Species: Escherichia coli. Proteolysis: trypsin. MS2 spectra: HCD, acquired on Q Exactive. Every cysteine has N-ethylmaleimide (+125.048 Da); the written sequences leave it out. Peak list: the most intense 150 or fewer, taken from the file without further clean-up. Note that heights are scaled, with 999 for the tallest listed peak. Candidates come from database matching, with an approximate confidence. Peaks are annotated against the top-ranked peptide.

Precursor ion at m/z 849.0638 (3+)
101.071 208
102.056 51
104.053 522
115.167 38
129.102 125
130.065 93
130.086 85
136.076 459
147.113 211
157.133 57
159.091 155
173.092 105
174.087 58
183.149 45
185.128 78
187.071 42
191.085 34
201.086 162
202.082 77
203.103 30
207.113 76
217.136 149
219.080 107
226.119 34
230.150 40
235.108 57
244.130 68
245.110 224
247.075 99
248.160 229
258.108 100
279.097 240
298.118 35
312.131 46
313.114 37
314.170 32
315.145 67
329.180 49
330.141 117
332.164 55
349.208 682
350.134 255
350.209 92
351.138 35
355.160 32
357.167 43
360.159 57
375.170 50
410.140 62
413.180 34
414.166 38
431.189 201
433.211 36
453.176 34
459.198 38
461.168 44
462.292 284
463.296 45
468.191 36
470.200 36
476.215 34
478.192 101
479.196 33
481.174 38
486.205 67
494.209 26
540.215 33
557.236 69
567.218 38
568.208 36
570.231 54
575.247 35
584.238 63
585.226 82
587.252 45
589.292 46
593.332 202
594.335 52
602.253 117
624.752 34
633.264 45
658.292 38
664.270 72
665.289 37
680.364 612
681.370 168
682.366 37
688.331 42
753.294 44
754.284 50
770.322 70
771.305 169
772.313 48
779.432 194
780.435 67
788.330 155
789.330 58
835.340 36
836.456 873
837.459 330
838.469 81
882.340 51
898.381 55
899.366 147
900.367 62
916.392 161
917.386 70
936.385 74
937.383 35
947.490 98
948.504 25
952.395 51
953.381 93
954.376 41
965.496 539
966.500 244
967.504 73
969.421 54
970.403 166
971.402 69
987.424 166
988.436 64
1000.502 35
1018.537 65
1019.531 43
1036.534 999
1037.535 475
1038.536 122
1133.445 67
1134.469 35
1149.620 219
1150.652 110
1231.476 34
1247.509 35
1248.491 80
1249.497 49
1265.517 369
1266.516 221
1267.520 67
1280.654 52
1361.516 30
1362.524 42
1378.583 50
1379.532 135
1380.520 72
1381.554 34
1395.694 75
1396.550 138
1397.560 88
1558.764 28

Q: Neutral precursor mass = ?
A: 2544.170 Da, the result of (m/z minus 1.00728) times 3.

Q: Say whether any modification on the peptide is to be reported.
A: None.

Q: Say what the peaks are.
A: 1036.534 y10 | 836.456 y8 | 349.208 y3 | 680.364 y6 | 965.496 y9 | 104.053 immonium M | 1037.535 y10 isotope | 136.076 immonium Y | 1265.517 b11 | 837.459 y8 isotope | 462.292 y4 | 350.134 int. AYD | 966.500 y9 isotope | 279.097 int. YD | 248.160 y2 | 1266.516 b11 isotope | 1149.620 y11 | 147.113 y1 | 101.071 immonium Q | 593.332 y5 | 431.189 b4 | 779.432 y7 | 771.305 b7-NH3 | 681.370 y6 isotope | 970.403 b9-NH3 | 987.424 b9 | 201.086 int. AE | 916.392 b8 | 788.330 b7 | 159.091 immonium W | 899.366 b8-NH3 | 1396.550 b12 | 1379.532 b12-NH3 | 129.102 y1-H2O | 1038.536 y10 2nd isotope | 330.141 b3 | 602.253 b6 | 219.080 int. SM | 173.092 int. AE-CO | 478.192 int. QAYD | 258.108 int. AEG | 247.075 int. DM | 947.490 y9-H2O | 350.209 y3 isotope | 1397.560 b12 isotope | 130.086 y1-NH3 | 585.226 b6-NH3 | 838.469 y8 2nd isotope | 1248.491 b11-NH3 | 185.128 int. IA | 202.082 b2 | 207.113 int. AY-CO | 1395.694 y13 | 967.504 y9 2nd isotope | 770.322 b7-H2O | 971.402 b9-NH3 isotope | 244.130 int. GVS | 780.435 y7 isotope | 315.145 int. WQ | 1267.520 b11 2nd isotope | 988.436 b9 isotope | 584.238 b6-H2O | 410.140 int. YDM | 900.367 b8-NH3 isotope | 174.087 a2 | 789.330 b7 isotope | 235.108 int. AY | 360.159 int. DMI | 157.133 int. IA-CO | 898.381 b8-H2O | 332.164 int. SMI | 969.421 b9-H2O | 1280.654 y12 | 594.335 y5 isotope | 102.056 immonium E | 375.170 int. GVSM | 1249.497 b11-NH3 isotope | 772.313 b7-NH3 isotope | 312.131 b3-H2O | 463.296 y4 isotope | 187.071 int. EG | 230.150 y2-H2O | 459.198 int. TGNW | 481.174 int. AYDM | 313.114 b3-NH3 | 433.211 int. SMIT | 470.200 b5-H2O | 1247.509 b11-H2O | 351.138 int. AYD isotope | 413.180 b4-H2O | 226.119 int. GVS-H2O | 191.085 int. SM-CO | 479.196 int. QAYD isotope | 314.170 int. IAE | 203.103 int. TT

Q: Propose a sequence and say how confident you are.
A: NSQTGNWQAYDMIAEGVSMITTK (confidence 99%)

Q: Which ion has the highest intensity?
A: The m/z 1036.534 peak is y10, meaning the last 10 residues (AEGVSMITTK), charge 1+.

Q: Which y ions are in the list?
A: y1, y2, y3, y4, y5, y6, y7, y8, y9, y10, y11, y12 and y13.

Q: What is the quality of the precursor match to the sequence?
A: The m/z calculates to 849.0614, so the error is +2.8 ppm.